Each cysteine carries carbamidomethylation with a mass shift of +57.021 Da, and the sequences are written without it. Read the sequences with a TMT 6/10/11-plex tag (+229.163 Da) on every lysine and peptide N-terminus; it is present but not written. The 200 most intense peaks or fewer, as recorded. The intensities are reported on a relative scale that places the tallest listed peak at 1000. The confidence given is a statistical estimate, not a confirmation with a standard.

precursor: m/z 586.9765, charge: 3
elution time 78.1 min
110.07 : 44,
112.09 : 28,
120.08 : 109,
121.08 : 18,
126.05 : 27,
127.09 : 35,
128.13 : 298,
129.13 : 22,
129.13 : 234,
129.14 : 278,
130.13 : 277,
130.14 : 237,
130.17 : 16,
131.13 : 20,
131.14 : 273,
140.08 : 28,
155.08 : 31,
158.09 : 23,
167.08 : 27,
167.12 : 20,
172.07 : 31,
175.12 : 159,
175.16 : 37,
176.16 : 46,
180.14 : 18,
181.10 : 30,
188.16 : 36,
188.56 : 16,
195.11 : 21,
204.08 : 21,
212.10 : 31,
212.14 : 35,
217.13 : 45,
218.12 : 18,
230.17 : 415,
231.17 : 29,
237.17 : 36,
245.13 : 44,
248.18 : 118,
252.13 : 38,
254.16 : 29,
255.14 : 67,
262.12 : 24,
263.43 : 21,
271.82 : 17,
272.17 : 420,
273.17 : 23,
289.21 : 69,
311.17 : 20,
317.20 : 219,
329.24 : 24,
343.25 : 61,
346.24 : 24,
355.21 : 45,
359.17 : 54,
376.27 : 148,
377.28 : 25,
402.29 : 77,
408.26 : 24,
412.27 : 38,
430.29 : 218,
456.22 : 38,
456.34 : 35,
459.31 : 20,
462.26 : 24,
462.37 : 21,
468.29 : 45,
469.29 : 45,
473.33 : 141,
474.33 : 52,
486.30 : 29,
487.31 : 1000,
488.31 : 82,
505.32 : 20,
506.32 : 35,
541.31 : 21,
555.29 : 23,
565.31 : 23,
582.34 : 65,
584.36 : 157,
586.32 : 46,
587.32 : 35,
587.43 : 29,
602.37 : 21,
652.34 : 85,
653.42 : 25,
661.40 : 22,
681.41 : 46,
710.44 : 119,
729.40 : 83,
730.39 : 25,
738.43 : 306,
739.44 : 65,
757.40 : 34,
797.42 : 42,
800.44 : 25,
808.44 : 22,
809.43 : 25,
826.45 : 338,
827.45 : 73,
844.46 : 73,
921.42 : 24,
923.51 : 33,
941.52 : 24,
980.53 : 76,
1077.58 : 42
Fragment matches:
- 175.12: y1
- 272.17: y2
- 317.20: b1
- 430.29: b2
- 487.31: b3
- 584.36: b4
- 681.41: b5
- 738.43: b6
- 158.09: y1-17
- 254.16: y2-18
- 255.14: y2-17
- 355.21: y3-98
- 468.29: y4-98
- 582.34: y5-98
- 729.40: y6-98
- 826.45: y7-98
- 923.51: y8-98
- 462.26: y8-98(2+)
- 980.53: y9-98
- 1077.58: y10-98
- 412.27: b2-18
- 289.21: a1
- 402.29: a2
- 459.31: a3
- 653.42: a5
- 710.44: a6
- 127.09: internal GP-28
- 155.08: internal GP
- 167.12: internal PP-28
- 195.11: internal PP
- 217.13: internal PF-28
- 245.13: internal PF
- 252.13: internal GPP
- 262.12: internal FN
- 359.17: internal PFN
- 456.22: internal PPFN
- 112.09: R-17 immonium
- 120.08: F immonium
- 230.17: whole tag
- 128.13: tag reporter
- 129.13: tag reporter
- 129.13: tag reporter
- 129.14: tag reporter
- 130.13: tag reporter
- 130.14: tag reporter
- 131.13: tag reporter
- 131.14: tag reporter
- 121.08: F immonium 13C
- 231.17: whole tag 13C
- 273.17: y2 13C
- 488.31: b3 13C
- 739.44: b6 13C
- 827.45: y7-98 13C
Proposed peptide: SLGPPGPPFNIT(ph)PR (very strong, 99%)
Calculated mass: 1757.9069 Da
Share of listed intensity explained: 77%
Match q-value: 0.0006
Source protein: Myoferlin (MYOF, Q9NZM1)
Position in protein: 1770-1783
Species: Homo sapiens
Neutral mass: 1757.908 Da

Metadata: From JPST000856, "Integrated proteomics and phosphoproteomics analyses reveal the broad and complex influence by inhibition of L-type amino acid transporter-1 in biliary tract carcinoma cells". Sample source (organism): Homo sapiens. Four biliary tract cancer cell lines were treated with the LAT1-specific inhibitor JPH203 to examine changes in protein expression and phosphorylation signalling. Treated and control samples of each cell line were labelled with tandem mass tags and analysed as whole proteome and as IMAC-enriched phosphoproteome, each labelled set split into several fractions. Sample conditions: strain: KKU-213; material: biliary tract cancer cells; extract: IMAC phosphopeptide enrichment. Peptides were produced with trypsin as the protease. Spectra were acquired on Q Exactive.